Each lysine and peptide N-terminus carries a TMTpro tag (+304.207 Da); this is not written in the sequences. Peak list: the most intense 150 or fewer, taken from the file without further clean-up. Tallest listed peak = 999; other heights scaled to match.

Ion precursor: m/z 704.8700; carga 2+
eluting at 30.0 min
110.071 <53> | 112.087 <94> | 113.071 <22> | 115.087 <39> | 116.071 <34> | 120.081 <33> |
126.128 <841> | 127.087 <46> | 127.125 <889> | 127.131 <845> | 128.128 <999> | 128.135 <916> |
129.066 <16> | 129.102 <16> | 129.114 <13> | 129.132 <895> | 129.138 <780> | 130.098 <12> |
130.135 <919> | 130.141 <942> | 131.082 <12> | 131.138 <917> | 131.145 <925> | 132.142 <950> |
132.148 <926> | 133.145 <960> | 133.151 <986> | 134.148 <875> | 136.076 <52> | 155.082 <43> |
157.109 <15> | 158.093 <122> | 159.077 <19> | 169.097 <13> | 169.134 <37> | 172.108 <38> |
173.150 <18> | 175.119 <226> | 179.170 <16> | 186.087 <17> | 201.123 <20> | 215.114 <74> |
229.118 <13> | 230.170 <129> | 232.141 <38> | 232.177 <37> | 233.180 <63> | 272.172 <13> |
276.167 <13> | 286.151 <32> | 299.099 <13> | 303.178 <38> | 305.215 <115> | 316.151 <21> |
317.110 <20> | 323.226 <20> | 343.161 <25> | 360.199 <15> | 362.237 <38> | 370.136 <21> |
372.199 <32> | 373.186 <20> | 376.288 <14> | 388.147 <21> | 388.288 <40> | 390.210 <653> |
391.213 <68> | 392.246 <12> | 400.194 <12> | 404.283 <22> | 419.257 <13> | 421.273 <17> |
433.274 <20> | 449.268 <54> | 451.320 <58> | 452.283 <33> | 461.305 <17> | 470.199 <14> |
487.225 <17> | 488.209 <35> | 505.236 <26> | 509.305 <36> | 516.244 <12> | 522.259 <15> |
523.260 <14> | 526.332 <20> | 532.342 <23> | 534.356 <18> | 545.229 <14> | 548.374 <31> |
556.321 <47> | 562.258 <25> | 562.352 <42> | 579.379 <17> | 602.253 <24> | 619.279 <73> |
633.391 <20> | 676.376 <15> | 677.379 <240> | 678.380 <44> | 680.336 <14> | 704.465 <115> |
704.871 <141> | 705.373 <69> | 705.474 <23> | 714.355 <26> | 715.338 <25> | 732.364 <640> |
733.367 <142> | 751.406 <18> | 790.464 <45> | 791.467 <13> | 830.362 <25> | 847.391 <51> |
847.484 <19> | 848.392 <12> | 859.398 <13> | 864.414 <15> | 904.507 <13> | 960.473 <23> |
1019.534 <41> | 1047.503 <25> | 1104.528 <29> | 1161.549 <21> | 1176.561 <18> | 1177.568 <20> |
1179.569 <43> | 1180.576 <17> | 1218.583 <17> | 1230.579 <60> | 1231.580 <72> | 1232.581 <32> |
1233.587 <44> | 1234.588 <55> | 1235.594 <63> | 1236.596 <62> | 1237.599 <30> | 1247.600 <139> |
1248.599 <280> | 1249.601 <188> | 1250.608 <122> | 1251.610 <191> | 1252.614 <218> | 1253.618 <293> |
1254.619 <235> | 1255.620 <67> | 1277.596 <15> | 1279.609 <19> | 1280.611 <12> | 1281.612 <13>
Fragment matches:
- 175.119: y1
- 232.141: y2
- 303.178: y3
- 390.210: y4
- 505.236: y5
- 562.258: y6
- 619.279: y7
- 732.364: y8
- 847.391: y9
- 960.473: y10
- 1047.503: y11
- 362.237: b1
- 449.268: b2
- 562.352: b3
- 677.379: b4
- 790.464: b5
- 847.484: b6
- 904.507: b7
- 1019.534: b8
- 157.109: y1-H2O
- 158.093: y1-NH3
- 215.114: y2-NH3
- 286.151: y3-NH3
- 372.199: y4-H2O
- 373.186: y4-NH3
- 487.225: y5-H2O
- 488.209: y5-NH3
- 545.229: y6-NH3
- 602.253: y7-NH3
- 714.355: y8-H2O
- 715.338: y8-NH3
- 830.362: y9-NH3
- 421.273: a2
- 534.356: a3
- 704.871: prec++
- 129.066: int(AG)
- 131.082: int(SA-CO)
- 159.077: int(SA)
- 201.123: int(SL)
- 229.118: int(LD)
- 316.151: int(SLD)
- 317.110: int(GGDS)
- 343.161: int(DLGG)
- 112.087: immonium R-NH3
- 129.114: immonium R
- 305.215: intact tag
- 126.128: reporter
- 127.125: reporter
- 127.131: reporter
- 128.128: reporter
- 128.135: reporter
- 129.132: reporter
- 129.138: reporter
- 130.135: reporter
- 130.141: reporter
- 131.138: reporter
- 131.145: reporter
- 132.142: reporter
- 132.148: reporter
- 133.145: reporter
- 133.151: reporter
- 134.148: reporter
- 391.213: y4 isotope
- 678.380: b4 isotope
- 705.373: prec++ isotope
- 733.367: y8 isotope
- 791.467: b5 isotope
- 848.392: y9 isotope
Possible identities:
1. GSLDLGGDSAGR, secure, 99%
Formula: C51[13C]7H98N16[15N]2O22 | Theoretical neutral mass: 1407.7279 Da | Intensity explained: 82% | Cleavages seen: 11 of 11 | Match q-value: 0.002 | Source protein: Heterogeneous nuclear ribonucleoprotein U (HNRNPU, Q00839) | Protein positions: 58-69 | Neutral mass: 1407.725 Da | Cleavage: one end was not made by the enzyme | Residues whose order the peaks leave open: none

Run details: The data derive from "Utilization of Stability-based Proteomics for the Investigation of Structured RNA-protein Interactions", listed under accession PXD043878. Sample species: Homo sapiens. Recorded for this sample: strain: LNCaP; material: nuclear lysate. Enzyme: trypsin. MS/MS on Orbitrap Exploris 480, fragmentation by HCD.